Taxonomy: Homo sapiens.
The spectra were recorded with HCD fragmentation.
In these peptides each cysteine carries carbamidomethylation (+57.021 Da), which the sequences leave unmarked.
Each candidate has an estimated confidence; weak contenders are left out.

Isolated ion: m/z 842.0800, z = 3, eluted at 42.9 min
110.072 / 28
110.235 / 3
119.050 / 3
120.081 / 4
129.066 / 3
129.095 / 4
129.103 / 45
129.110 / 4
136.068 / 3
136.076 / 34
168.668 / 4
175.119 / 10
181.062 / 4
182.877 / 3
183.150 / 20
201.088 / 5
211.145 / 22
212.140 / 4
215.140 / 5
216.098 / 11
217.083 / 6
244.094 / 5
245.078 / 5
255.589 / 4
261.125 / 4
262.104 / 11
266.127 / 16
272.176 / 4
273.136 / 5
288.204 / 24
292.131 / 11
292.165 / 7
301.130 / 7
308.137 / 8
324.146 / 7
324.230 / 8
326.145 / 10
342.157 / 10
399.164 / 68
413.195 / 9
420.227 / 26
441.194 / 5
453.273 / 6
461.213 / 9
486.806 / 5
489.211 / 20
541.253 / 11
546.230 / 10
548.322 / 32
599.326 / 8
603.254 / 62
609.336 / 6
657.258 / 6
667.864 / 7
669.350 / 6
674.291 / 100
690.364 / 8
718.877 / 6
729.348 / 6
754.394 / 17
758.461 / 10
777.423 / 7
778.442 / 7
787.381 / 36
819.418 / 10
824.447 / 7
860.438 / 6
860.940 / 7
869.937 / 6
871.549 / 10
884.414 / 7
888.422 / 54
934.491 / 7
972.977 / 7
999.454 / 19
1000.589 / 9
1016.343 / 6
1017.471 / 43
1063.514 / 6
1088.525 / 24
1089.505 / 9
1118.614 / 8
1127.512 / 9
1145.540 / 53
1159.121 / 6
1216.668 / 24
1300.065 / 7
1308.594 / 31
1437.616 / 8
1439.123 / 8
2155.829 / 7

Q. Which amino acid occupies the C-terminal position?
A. Residue: aspartate (D).

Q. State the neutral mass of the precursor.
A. Applying (m/z − 1.00728) × 3 yields 2523.218 Da.

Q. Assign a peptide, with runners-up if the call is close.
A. KYQKPIIQ(deam)SEYGAETIAGFHQD
Chance of being right: 0.90
Next best: -

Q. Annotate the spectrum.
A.
110.07: imm. H
120.08: imm. F
129.07: internal GA
136.08: imm. Y
183.15: internal PI-28
201.09: internal AE
211.15: internal PI
215.14: internal TI
217.08: internal Q(deam)S
244.09: y2-18
245.08: y2-17
262.10: y2
266.13: internal HQ
292.13: internal YQ
292.17: b2
324.23: internal PII
342.16: internal GFH
399.16: y3
413.20: internal FHQ
420.23: b3
453.27: internal PIIQ(deam)
546.23: y4
548.32: b4
603.25: y5
657.26: y6-17
669.35: internal PIIQ(deam)SE
674.29: y6
690.36: b11^2
718.88: b12^2
754.39: b13^2
758.46: b6
787.38: y7
860.44: b15-18^2
860.94: b15-17^2
871.55: b7
888.42: y8
999.45: y9-18
1000.59: b8
1017.47: y9
1127.51: y11-18
1145.54: y11
1216.67: b10
1308.59: y12
1437.62: y13

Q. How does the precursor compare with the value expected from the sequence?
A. Calculated m/z: 842.0833; error: -4.0 ppm.

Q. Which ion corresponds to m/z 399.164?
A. m/z 399.164 represents y3, namely the last 3 residues (HQD), charge 1+.

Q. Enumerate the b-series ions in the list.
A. b2, b3, b4, b6, b7, b8, b10, b11, b12 and b13.

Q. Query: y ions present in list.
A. y2, y3, y4, y5, y6, y7, y8, y9, y11, y12 and y13.